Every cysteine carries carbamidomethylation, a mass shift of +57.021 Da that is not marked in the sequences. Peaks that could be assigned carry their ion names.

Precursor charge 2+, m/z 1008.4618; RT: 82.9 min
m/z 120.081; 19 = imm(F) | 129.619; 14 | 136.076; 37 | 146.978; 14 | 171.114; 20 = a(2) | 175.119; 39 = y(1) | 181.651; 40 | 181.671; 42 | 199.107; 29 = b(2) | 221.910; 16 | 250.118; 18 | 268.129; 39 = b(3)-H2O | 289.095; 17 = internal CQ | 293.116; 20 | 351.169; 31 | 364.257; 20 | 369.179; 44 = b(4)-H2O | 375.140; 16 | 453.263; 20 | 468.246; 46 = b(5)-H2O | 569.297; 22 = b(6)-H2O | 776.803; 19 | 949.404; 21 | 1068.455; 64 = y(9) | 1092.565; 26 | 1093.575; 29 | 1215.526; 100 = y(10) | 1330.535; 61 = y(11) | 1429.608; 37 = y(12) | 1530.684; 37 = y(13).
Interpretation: TPSTVTVDFGSQFCQGER
Estimated confidence: highly likely, 90%
Other possibilities: n/a
Modified residues: only the fixed ones
Formula: C85H130N24O31S
Calculated mass: 2014.9055 Da
Precursor error: +1.8 ppm
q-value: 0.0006
From protein: Probable conserved membrane protein (Rv3482c, I6YG92)
Protein's organism: Mycobacterium tuberculosis

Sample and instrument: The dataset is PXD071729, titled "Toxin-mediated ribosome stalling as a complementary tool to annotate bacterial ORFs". Sampled organism(s): Mycobacterium tuberculosis H37Rv. The digest was prepared with trypsin. Analysis was carried out on Orbitrap Eclipse.